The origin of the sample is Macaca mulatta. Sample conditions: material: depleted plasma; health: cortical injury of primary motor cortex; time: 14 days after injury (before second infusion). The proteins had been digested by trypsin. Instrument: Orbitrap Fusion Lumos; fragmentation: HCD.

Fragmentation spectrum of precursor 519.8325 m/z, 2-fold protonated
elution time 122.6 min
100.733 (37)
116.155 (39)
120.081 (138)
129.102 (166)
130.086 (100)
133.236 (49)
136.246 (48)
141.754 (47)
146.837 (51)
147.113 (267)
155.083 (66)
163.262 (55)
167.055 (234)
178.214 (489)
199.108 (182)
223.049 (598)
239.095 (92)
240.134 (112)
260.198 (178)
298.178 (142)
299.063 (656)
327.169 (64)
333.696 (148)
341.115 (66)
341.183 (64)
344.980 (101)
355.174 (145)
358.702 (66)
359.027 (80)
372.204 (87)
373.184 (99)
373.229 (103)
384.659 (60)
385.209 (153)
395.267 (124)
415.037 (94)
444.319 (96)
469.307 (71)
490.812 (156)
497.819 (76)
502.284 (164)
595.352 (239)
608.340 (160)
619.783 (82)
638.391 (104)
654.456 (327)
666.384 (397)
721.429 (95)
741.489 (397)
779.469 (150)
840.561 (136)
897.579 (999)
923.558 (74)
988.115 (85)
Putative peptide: LPSLSPLAIK - highly likely / LPSSLPLAIK - less likely
Two adjacent residues could be the other way round.
Modified residues: none
Formula: C49H87N11O13
Mass error: +1.9 ppm
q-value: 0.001
Observed mass: 1037.650 Da
Residues whose order the peaks leave open: L1-S3, L4-P6, L7-A8
Annotated peaks under the best match: y1-H2O (129.102), y1-NH3 (130.086), y1 (147.113), y2 (260.198), b3 (298.178), y4 (444.319), b6 (595.352), y7 (741.489), b8 (779.469)